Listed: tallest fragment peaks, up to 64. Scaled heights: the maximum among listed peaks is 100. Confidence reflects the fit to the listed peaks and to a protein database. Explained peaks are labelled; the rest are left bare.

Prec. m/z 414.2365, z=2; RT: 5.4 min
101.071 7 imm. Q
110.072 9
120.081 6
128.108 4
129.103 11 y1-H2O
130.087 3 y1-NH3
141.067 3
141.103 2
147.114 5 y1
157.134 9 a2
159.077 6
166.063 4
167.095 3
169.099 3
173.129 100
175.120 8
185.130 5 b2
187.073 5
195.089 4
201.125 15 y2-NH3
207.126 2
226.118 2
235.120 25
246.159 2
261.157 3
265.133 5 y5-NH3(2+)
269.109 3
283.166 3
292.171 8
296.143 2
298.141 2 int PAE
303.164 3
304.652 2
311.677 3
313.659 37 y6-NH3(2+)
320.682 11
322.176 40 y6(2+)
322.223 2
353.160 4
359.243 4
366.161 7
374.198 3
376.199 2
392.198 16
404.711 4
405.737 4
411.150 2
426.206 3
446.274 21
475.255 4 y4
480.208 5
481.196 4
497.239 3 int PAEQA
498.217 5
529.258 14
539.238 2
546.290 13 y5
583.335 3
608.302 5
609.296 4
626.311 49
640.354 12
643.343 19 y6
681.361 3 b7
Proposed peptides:
  LAPAEQAK, 0.95
Elemental formula: C36H62N10O12
Error: +4.3 ppm
Share of listed intensity explained: 31%
Source protein: Polysaccharide deacetylase (DEACI_2363, A0A8S0XBW1)
Neutral mass: 826.458 Da
Order not shown by the fragments: L1-A2, E5-A7

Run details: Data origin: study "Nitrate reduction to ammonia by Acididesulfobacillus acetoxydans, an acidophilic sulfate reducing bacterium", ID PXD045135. In terms of species, the sample is from Acididesulfobacillus acetoxydans. Experimental condition: strain: DSM 29876; material: cells; medium: anoxic basal medium with glycerol and yeast extract; time: mid-exponential phase; treatment: nitrate as electron acceptor (20 mM nitrate). The protease here was trypsin. The measurements used Orbitrap Exploris 480 as the mass spectrometer and HCD for fragmentation.